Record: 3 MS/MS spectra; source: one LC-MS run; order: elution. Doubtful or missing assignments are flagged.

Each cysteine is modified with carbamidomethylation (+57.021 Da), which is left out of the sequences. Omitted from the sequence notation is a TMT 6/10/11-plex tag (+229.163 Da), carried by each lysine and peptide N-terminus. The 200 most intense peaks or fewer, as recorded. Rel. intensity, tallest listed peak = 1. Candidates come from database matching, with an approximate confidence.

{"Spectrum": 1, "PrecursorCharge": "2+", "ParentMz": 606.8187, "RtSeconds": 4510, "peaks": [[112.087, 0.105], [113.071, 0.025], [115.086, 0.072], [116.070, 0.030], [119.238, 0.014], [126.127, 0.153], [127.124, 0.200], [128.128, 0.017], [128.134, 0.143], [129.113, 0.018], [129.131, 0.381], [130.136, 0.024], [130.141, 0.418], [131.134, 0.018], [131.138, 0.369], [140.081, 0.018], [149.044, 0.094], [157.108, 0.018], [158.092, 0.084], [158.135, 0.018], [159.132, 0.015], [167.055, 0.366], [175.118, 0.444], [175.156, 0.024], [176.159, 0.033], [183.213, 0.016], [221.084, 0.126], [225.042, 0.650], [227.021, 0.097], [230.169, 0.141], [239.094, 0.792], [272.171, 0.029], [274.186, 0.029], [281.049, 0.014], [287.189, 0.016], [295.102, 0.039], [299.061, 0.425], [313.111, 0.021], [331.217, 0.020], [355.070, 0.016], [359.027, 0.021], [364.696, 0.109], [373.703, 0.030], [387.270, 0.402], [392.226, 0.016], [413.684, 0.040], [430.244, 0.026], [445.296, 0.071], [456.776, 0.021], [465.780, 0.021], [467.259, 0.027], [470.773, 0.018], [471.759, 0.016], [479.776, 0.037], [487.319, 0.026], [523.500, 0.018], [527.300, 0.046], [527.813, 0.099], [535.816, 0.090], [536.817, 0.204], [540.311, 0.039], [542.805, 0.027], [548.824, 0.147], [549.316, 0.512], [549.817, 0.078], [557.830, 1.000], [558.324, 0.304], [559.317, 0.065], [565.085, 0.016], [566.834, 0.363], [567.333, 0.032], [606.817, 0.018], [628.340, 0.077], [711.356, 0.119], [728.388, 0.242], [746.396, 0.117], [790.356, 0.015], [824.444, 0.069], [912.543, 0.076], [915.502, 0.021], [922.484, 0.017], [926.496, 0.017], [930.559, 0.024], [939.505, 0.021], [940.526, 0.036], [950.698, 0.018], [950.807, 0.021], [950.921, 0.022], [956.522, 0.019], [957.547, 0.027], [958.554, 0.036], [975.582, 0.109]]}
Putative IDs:
* TRS[Phospho]GDLVR, probability 0.99
Matched peaks:
- 175.118: y1
- 274.186: y2
- 387.270: y3
- 559.317: y5
- 331.217: b1
- 487.319: b2
- 413.684: b5++
- 157.108: y1-H2O
- 158.092: y1-NH3
- 628.340: y6-H3PO4
- 728.388: b5-H3PO4
- 364.696: b5-H3PO4++
- 470.773: b7-H3PO4++
- 557.830: precursor-H3PO4++
- 606.817: precursor++
- 112.087: R-NH3 immonium
- 129.113: R immonium
- 230.169: whole tag
- 126.127: tag reporter
- 127.124: tag reporter
- 128.128: tag reporter
- 128.134: tag reporter
- 129.131: tag reporter
- 130.136: tag reporter
- 130.141: tag reporter
- 131.134: tag reporter
- 131.138: tag reporter

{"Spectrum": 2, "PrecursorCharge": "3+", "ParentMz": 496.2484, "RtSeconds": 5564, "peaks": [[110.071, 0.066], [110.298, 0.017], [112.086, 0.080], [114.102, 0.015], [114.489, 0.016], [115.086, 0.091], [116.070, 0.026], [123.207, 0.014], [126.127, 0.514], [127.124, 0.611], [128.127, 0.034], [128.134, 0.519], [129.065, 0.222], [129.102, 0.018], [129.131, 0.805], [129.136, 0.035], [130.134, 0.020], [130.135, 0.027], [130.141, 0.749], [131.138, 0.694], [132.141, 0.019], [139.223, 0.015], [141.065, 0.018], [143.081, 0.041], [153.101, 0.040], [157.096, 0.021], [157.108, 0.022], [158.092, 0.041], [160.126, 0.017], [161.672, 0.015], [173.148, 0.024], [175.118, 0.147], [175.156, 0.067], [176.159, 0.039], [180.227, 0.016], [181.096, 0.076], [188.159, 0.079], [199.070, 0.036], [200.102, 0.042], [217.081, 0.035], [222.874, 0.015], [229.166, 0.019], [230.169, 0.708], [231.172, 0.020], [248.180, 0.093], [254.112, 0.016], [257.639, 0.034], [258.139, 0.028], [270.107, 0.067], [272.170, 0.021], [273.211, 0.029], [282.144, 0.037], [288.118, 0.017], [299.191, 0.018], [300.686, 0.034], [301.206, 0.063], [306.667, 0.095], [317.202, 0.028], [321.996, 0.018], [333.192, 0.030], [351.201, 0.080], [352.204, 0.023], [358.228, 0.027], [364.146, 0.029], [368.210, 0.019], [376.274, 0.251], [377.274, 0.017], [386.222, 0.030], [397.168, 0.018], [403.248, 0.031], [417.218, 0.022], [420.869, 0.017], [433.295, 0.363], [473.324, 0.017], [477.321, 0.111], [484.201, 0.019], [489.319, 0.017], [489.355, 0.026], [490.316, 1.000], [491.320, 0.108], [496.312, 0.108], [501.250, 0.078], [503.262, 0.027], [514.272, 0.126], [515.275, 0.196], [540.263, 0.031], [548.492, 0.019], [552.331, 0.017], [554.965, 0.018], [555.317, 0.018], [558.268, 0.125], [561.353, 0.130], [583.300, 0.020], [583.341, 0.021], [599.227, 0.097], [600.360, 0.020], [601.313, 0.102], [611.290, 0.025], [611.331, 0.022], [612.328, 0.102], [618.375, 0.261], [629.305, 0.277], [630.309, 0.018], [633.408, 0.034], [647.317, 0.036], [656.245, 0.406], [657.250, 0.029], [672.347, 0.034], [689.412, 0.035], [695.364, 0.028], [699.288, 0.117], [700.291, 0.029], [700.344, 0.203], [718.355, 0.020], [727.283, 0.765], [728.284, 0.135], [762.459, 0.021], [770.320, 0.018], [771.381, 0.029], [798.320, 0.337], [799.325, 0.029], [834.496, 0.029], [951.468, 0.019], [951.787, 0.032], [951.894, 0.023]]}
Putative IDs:
* SS[Phospho]DGAAAGAGGK, probability 0.80
* S[Phospho]SDGAAAGAGGK, probability 0.15
Matched peaks (best match):
- 376.274: y1
- 433.295: y2
- 490.316: y3
- 561.353: y4
- 618.375: y5
- 689.412: y6
- 317.202: b1
- 484.201: b2
- 599.227: b3
- 656.245: b4
- 727.283: b5
- 798.320: b6
- 386.222: b2-H3PO4
- 501.250: b3-H3PO4
- 558.268: b4-H3PO4
- 629.305: b5-H3PO4
- 700.344: b6-H3PO4
- 771.381: b7-H3PO4
- 699.288: a5
- 770.320: a6
- 115.086: internal-AA-CO
- 129.065: internal-GA
- 143.081: internal-AA
- 200.102: internal-GAA
- 230.169: whole tag
- 126.127: tag reporter
- 127.124: tag reporter
- 128.127: tag reporter
- 128.134: tag reporter
- 129.131: tag reporter
- 129.136: tag reporter
- 130.134: tag reporter
- 130.135: tag reporter
- 130.141: tag reporter
- 131.138: tag reporter
- 132.141: tag reporter isotope
- 231.172: whole tag isotope
- 377.274: y1 isotope
- 491.320: y3 isotope
- 630.309: b5-H3PO4 isotope
- 657.250: b4 isotope
- 700.291: a5 isotope
- 728.284: b5 isotope
- 799.325: b6 isotope

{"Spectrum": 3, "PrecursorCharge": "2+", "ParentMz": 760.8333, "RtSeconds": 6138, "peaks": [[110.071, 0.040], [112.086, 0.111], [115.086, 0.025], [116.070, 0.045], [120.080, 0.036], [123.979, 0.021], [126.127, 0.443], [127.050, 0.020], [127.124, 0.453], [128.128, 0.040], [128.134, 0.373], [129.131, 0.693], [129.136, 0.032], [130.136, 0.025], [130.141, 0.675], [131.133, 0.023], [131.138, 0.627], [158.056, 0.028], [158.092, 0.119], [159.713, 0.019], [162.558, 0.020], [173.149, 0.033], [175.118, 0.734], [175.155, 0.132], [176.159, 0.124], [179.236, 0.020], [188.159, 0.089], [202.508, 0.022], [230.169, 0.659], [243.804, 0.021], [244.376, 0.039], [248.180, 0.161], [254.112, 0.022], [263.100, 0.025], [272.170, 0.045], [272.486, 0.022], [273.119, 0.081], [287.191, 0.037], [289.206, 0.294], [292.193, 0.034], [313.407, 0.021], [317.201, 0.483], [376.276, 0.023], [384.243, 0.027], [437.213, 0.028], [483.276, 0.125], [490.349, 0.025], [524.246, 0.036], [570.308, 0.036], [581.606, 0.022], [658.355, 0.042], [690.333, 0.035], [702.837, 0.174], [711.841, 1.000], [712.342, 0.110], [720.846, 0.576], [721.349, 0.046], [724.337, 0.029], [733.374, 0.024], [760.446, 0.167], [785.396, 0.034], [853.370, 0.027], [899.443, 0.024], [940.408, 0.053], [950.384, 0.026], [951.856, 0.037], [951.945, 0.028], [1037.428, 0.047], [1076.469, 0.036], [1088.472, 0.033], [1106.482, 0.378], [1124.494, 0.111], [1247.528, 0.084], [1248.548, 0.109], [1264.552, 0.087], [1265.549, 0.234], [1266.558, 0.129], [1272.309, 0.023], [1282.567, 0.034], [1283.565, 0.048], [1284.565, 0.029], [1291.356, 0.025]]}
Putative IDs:
* SPS[Phospho]STNNSFDR, probability 0.95
Matched peaks:
- 175.118: y1
- 437.213: y3
- 524.246: y4
- 853.370: y7
- 940.408: y8
- 317.201: b1
- 158.092: y1-NH3
- 273.119: y2-NH3
- 1106.482: y10-H3PO4
- 483.276: b3-H3PO4
- 570.308: b4-H3PO4
- 785.396: b6-H3PO4
- 899.443: b7-H3PO4
- 289.206: a1
- 711.841: precursor-H3PO4++
- 263.100: internal-FD
- 112.086: R-NH3 immonium
- 120.080: F immonium
- 230.169: whole tag
- 126.127: tag reporter
- 127.124: tag reporter
- 128.128: tag reporter
- 128.134: tag reporter
- 129.131: tag reporter
- 129.136: tag reporter
- 130.136: tag reporter
- 130.141: tag reporter
- 131.133: tag reporter
- 131.138: tag reporter
- 712.342: precursor-H3PO4++ isotope

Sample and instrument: Source species: Chlamydomonas reinhardtii. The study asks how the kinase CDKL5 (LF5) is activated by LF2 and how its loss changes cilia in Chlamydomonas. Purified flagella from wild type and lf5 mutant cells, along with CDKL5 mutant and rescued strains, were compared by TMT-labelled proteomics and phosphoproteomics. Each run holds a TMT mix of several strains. Sample details: method: TMT 6-plex, Q Exactive Plus. The digesting enzyme was trypsin. The fragments were produced by HCD.